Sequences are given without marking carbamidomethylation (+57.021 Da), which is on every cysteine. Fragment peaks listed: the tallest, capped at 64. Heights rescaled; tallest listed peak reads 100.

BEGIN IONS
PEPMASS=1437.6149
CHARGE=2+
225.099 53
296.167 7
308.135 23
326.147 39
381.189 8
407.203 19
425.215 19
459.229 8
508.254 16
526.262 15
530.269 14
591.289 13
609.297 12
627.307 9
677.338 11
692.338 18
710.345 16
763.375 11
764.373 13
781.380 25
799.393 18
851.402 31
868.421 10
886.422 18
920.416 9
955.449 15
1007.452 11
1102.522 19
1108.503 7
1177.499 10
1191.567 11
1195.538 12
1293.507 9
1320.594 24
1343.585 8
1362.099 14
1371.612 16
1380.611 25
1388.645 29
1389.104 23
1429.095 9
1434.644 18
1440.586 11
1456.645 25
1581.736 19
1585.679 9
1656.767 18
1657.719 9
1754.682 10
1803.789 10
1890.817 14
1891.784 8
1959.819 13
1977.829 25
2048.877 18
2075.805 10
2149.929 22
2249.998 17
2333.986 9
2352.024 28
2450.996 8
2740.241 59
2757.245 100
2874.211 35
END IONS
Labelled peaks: 225.10 [b2] | 296.17 [y2] | 308.14 [b3-H2O] | 326.15 [b3] | 407.20 [b4-H2O] | 425.22 [b4] | 459.23 [y3] | 508.25 [b5-H2O] | 526.26 [b5] | 530.27 [y4] | 609.30 [b6-H2O] | 627.31 [b6] | 677.34 [y5] | 710.35 [b7-H2O] | 764.37 [y6] | 781.38 [b8-H2O] | 799.39 [b8] | 851.40 [y7] | 868.42 [b9-H2O] | 886.42 [b9] | 920.42 [y8-H3PO4] | 955.45 [b10-H2O] | 1007.45 [y9-H3PO4] | 1102.52 [b11-H2O] | 1108.50 [y10-H3PO4] | 1191.57 [b12] | 1195.54 [y11-H3PO4] | 1293.51 [y11] | 1320.59 [b13] | 1388.65 [p-H3PO4++] | 1429.10 [p-NH3++] | 1434.64 [b14] | 1440.59 [y12] | 1456.65 [y13-H3PO4] | 1581.74 [b15] | 1585.68 [y14-H3PO4] | 1754.68 [y15] | 1803.79 [y16-H3PO4] | 1890.82 [y17-H3PO4] | 1977.83 [y18-H3PO4] | 2048.88 [y19-H3PO4] | 2075.81 [y18] | 2149.93 [y20-H3PO4] | 2352.02 [y22-H3PO4] | 2874.21 [p]
Assignment: SHTVTTTASSFAENFSTSS[+79.9663]SSFAYDR[+6.0201]
Confidence: 80%
Not ruled out: SHTVTTTASSFAENFSTS[+79.9663]SSSFAYDR[+6.0201], 10%; SHTVTTTASSFAENFSTSSS[+79.9663]SFAYDR[+6.0201], 5%
Too few site-determining ions to place the modification firmly.
Organism: Homo sapiens
Precursor neutral mass: 2873.215 Da

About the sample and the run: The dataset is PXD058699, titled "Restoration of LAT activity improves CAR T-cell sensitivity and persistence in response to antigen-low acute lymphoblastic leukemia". The sample derives from Homo sapiens. Proteolysis: trypsin. The experiment used Q Exactive HF-X as its mass spectrometer. The software merged each recognised isotope cluster into one peak at charge 1.